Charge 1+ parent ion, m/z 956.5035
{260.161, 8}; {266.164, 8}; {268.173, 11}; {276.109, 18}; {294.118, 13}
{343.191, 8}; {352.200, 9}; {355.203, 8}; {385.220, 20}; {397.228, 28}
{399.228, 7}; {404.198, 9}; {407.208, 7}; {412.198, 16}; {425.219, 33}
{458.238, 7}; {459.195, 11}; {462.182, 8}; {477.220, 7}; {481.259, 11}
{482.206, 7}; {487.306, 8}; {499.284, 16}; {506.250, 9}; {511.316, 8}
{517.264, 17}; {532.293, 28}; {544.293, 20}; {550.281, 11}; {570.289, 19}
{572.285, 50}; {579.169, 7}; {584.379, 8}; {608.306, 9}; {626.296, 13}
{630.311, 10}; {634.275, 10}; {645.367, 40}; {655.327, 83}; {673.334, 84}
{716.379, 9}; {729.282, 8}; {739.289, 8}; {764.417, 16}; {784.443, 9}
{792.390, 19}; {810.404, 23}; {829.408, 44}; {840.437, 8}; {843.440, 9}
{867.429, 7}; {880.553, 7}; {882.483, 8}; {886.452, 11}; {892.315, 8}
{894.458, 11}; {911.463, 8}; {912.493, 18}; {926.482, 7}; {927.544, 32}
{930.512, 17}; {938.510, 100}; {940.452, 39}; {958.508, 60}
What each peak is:
385.220  y3
532.293  y4
645.367  y5
425.219  b4
572.285  b5
673.334  b6
810.404  b7
266.164  y2-H2O
764.417  y6-H2O
407.208  b4-H2O
655.327  b6-H2O
792.390  b7-H2O
397.228  a4
544.293  a5
938.510  precursor-H2O
Peptide call: SSHLFTHK (secure, 99%)
Modifications: none | Chemical formula: C43H65N13O12 | Calculated monoisotopic mass: 955.4876 Da | Mass error: +9.1 ppm | Cleavages seen: 5 of 7 | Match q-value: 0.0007 | Precursor neutral mass: 955.496 Da | Residues whose order the peaks leave open: S1-H3

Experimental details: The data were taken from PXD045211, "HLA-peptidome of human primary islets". Sampled organism(s): Homo sapiens. Sample details: material: pancreatic islets; clinical group: non-diabetic donor; treatment: none (untreated); extract: HLA class I-bound peptides (W6/32 immunoprecipitation). The peptides went into the measurement without being digested by a protease. Spectra from timsTOF SCP.